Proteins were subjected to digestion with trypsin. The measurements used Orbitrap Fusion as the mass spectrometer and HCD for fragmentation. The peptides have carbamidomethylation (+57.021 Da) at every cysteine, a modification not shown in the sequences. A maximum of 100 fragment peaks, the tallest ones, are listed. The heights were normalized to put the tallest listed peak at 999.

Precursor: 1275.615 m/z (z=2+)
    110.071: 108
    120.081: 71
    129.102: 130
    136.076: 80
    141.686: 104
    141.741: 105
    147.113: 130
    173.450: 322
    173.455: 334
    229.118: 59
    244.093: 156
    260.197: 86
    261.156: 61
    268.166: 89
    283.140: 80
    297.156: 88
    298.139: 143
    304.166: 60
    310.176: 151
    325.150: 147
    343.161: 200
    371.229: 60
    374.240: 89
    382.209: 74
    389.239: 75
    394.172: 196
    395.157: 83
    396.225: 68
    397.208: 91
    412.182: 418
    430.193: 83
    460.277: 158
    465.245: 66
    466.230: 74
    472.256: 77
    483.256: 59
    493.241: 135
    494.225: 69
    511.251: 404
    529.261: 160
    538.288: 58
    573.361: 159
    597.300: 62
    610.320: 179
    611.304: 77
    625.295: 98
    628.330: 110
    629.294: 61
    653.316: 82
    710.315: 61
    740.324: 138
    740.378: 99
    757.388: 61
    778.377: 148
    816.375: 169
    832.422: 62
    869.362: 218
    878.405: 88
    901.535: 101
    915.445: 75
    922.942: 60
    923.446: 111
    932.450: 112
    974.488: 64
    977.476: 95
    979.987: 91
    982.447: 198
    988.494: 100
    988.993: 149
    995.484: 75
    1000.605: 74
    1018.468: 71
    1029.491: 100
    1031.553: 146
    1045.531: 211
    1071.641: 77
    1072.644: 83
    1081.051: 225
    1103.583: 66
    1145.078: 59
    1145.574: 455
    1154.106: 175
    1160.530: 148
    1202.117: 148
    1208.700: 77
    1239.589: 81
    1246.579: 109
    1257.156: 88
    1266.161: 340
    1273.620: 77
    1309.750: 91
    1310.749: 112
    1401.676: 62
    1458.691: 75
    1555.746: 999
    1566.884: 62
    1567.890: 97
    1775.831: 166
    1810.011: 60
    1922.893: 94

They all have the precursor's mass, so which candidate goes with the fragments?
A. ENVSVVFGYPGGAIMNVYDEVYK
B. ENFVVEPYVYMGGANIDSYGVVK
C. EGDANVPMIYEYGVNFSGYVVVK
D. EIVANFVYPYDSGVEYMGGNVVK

The peptide is ENVSVVFGYPGGAIMNVYDEVYK (A). Looking at matched b and y ions, we get 22 for A, 2 for B, 1 for C and 2 for D.

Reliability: 99%
Fragment ions: 147.11 (y1); 310.18 (y2); 538.29 (y4); 653.32 (y5); 816.38 (y6); 915.45 (y7); 1029.49 (y8); 1160.53 (y9); 1273.62 (y10); 1401.68 (y12); 1458.69 (y13); 1555.75 (y14); 778.38 (y14^2+); 1775.83 (y16); 1922.89 (y17); 244.09 (b2); 343.16 (b3); 430.19 (b4); 529.26 (b5); 628.33 (b6); 832.42 (b8); 995.48 (b9); 129.10 (y1-18); 325.15 (b3-18); 412.18 (b4-18); 511.25 (b5-18); 610.32 (b6-18); 611.30 (b6-17); 757.39 (b7-18); 977.48 (b9-18); 229.12 (int EV); 283.14 (int PGGA); 304.17 (int VFG); 396.23 (int PGGAI); 120.08 (immonium F); 136.08 (immonium Y)
Further peaks fit a co-eluting peptide: IETGSHDEISGITHAVNTLLAELK (2+), giving 260.20 (y2); 389.24 (y3); 460.28 (y4); 573.36 (y5); 625.30 (b6); 740.32 (b7); 869.36 (b8); 901.54 (y8); 982.45 (b9); 1000.61 (y9); 1071.64 (y10); 1208.70 (y11); 1239.59 (b12); 1309.75 (y12); 1566.88 (y15)